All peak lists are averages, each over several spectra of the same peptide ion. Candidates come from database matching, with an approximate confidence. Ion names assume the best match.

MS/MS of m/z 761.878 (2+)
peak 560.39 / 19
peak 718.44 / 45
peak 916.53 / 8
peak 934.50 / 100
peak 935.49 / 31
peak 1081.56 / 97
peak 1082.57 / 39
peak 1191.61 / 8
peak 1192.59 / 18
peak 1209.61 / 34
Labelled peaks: y5 = 560.39; y7 +AS = 718.44; y9 +SE = 934.50; y10 +F = 1081.56; y11 +Q = 1209.61; y9-H2O = 916.53; y11-H2O = 1191.61; y11-NH3 = 1192.59; y9 iso1 = 935.49; y10 iso1 = 1082.57
Potential peptides:
1. LTVQFSEASAAQDR (90%)
Formula: C64H103N19O24; Calculated mass: 1521.7423 Da

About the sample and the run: Source species: Zea mays. The method of fragmentation was HCD. Fragment m/z values are accurate only to about 0.5.